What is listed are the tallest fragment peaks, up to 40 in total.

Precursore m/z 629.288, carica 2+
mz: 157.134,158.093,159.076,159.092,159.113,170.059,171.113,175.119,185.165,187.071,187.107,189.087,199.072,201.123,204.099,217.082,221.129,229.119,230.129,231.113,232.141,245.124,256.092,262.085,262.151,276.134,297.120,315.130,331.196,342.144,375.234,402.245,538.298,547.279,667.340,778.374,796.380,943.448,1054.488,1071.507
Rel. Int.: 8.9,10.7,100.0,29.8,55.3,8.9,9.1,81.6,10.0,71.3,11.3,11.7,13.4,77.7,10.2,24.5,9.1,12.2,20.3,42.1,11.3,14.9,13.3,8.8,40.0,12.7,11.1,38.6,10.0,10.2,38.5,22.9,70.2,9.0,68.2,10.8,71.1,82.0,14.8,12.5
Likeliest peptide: GEQFEEYLSR
Confidence in the match: fairly confident, 90%
Also possible: -
PTMs: none
Monoisotopic mass: 1256.5673 Da
Intensity explained: 70%
Cleavages seen: 8 of 9
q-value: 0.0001
Protein's organism: Mus musculus
Order taken from the database: G1-E2
Fragment assignments: {"158.093": "y1-NH3", "159.076": "a2", "175.119": "y1", "187.071": "b2", "201.123": "internal LS", "245.124": "y2-NH3", "262.151": "y2", "276.134": "internal QF", "297.120": "b3-H2O", "315.130": "b3", "375.234": "y3", "538.298": "y4", "667.340": "y5", "778.374": "y6-H2O", "796.380": "y6", "943.448": "y7", "1054.488": "y8-NH3", "1071.507": "y8"}

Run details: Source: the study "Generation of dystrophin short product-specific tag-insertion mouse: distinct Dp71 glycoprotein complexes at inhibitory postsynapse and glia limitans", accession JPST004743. Organism of origin: Mus musculus. Digested with trypsin. Instrument: Q Exactive (fragmentation by HCD).